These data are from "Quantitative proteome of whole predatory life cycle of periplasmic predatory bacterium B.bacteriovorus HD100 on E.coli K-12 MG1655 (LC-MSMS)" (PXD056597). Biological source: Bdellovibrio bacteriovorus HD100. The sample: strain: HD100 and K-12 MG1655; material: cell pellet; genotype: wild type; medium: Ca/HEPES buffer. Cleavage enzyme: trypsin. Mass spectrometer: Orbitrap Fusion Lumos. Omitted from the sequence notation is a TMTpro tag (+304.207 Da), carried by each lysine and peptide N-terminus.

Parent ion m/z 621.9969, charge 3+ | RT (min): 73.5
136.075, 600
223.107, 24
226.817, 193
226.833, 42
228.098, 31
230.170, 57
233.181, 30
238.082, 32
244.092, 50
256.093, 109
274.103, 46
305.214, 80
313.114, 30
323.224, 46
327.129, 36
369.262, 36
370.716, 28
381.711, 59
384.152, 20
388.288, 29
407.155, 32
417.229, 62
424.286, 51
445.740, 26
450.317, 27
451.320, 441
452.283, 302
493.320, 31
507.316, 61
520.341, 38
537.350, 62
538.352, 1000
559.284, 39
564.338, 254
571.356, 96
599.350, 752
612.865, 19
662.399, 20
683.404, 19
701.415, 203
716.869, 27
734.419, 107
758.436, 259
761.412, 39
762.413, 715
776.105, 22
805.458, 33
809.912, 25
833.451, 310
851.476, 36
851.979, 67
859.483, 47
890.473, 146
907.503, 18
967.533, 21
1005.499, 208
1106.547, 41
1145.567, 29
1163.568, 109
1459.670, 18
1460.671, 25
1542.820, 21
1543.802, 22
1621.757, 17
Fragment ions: 451.320 (y1 +K) | 538.352 (y2 +S) | 701.415 (y3 +Y) | 758.436 (y4 +G) | 859.483 (y5 +T) | 452.283 (b1 +F) | 599.350 (b2 +F) | 762.413 (b3 +Y) | 833.451 (b4 +A) | 890.473 (b5 +G) | 1005.499 (b6 +D) | 1106.547 (b7 +T) | 1163.568 (b8 +G) | 520.341 (y2-H2O) | 683.404 (y3-H2O) | 370.716 (y4-H2O++) | 1145.567 (b8-H2O) | 424.286 (a1) | 571.356 (a2) | 734.419 (a3) | 805.458 (a4) | 244.092 (int. AGD) | 256.093 (int. GDT-H2O) | 274.103 (int. GDT) | 407.155 (int. YAGD) | 136.075 (Y immonium) | 305.214 (cleaved tag)
Sequence: FFYAGDTGYSK, 99%
Modified residues: only the fixed ones
Molecular formula: C76[13C]14H128N14[15N]4O24
Calculated mass: 1862.9700 Da
Error: -0.6 ppm
Protein match: Hypothetical metallo hydrolase (Bd2858, Q6MJC3)
Protein positions: 247-257
Precursor neutral mass: 1862.969 Da